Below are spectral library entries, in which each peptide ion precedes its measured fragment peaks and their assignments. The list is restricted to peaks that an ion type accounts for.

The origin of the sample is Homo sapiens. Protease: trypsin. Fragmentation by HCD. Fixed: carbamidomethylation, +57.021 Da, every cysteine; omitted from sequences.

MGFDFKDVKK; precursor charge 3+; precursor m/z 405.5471
120.08 52 immonium F
129.10 100 y1-H2O+
130.09 24 y1-NH3+
147.11 38 y1+
161.07 6 a2+
177.10 49 int(GF-CO)
189.07 11 b2+
205.10 20 int(GF)
228.17 9 int(VK)
235.11 7 int(FD-CO)
257.20 4 y2-H2O+
263.10 9 int(FD)
275.21 13 y2+
276.17 9 int(FK)
309.20 3 y5++
320.12 32 int(GFD)
336.14 5 b3+
343.20 6 int(KDV)
373.73 9 y6-H2O++
374.28 26 y3+
382.74 42 y6++
391.20 9 int(DFK)
399.87 3 parent-NH3+++
431.25 3 y7-H2O++
440.25 14 y7++
451.16 12 b4+
467.19 3 int(GFDF)
471.29 10 y4-H2O+
489.30 34 y4+
506.22 7 int(DFKD)
513.78 12 y8++
533.29 12 y9-H2O++
542.30 88 y9++
599.39 3 y5-H2O+
617.40 19 y5+
764.47 17 y6+
861.49 4 y7-H2O+
879.49 26 y7+
Chance of being right: 0.99